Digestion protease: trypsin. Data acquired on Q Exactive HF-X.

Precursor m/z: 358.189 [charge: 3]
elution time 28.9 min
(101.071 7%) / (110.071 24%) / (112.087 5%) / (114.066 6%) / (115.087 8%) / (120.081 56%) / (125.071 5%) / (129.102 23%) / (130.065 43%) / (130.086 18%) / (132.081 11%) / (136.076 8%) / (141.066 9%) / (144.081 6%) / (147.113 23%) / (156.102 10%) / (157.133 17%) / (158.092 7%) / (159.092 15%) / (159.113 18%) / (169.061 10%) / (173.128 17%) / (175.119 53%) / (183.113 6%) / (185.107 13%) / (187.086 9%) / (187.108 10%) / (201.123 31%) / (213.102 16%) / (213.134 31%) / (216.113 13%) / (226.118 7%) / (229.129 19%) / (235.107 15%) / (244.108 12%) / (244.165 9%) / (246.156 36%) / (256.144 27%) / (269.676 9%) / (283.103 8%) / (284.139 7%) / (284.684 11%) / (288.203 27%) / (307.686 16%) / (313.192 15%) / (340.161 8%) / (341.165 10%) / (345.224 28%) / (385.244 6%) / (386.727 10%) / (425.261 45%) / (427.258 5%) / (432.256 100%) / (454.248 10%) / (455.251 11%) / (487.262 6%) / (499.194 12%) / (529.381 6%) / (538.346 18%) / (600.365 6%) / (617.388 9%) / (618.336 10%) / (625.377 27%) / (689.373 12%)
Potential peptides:
  QGDFSLHLR	99%
Modifications: none
Matched intensity: 32%
Bond coverage: 6 of 8
Measured neutral mass: 1071.545 Da
Order not shown by the fragments: Q1-D3
Peak labels:
101.07 a1
110.07 immonium H
112.09 immonium R-NH3
120.08 immonium F
158.09 a2
169.06 b2-NH3
175.12 y1
213.13 y3++
269.68 y4++
283.10 b3-H2O
288.20 y2
313.19 y5++
386.73 y6++
425.26 y3
538.35 y4
625.38 y5